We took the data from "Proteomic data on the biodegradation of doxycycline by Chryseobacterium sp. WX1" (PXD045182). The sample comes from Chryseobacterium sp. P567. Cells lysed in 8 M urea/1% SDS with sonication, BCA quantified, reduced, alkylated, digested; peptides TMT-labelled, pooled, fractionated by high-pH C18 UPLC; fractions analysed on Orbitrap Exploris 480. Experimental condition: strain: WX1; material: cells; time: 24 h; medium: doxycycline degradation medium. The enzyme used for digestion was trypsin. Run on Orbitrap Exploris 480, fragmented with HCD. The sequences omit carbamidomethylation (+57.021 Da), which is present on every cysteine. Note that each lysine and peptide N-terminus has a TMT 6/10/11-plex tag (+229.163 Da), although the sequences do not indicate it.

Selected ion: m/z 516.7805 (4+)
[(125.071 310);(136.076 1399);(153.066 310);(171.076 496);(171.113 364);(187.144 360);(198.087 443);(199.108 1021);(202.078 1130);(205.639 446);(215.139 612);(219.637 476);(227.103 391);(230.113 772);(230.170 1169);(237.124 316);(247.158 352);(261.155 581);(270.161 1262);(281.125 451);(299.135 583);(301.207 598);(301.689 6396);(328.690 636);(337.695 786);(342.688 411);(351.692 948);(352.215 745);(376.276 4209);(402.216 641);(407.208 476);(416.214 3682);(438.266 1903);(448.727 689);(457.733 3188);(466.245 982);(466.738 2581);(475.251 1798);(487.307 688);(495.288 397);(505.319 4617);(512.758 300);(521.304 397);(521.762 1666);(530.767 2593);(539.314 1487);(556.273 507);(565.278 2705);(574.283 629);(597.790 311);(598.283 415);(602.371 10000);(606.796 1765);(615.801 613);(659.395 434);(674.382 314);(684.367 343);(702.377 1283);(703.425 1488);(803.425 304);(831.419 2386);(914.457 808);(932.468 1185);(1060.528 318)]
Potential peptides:
* AHTYETQSTITPEK (99%)
Modified residues: only the fixed ones
Calculated mass: 2063.0941 Da
Precursor mass error: -0.6 ppm
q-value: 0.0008
Ion assignments: 136.076 is immonium Y; 171.113 is TP-CO internal; 187.144 is TI-CO internal; 199.108 is TP internal; 215.139 is TI internal; 219.637 is b2(2+); 227.103 is PE internal; 230.113 is TQ internal; 230.170 is cleaved tag; 261.155 is b3-H2O(2+); 270.161 is b3(2+); 301.207 is b1; 301.689 is y3(2+); 342.688 is b4-H2O(2+); 351.692 is b4(2+); 352.215 is y4(2+); 376.276 is y1; 407.208 is b5-H2O(2+); 416.214 is b5(2+); 438.266 is b2; 457.733 is b6-H2O(2+); 466.738 is b6(2+); 487.307 is y2-H2O; 505.319 is y2; 521.304 is b3-H2O; 521.762 is b7-H2O(2+); 530.767 is b7(2+); 539.314 is b3; 565.278 is b8-H2O(2+); 574.283 is b8(2+); 602.371 is y3; 615.801 is b9-H2O(2+); 674.382 is a4; 684.367 is b4-H2O; 702.377 is b4; 703.425 is y4; 803.425 is a5; 831.419 is b5; 914.457 is b6-H2O; 932.468 is b6; 1060.528 is b7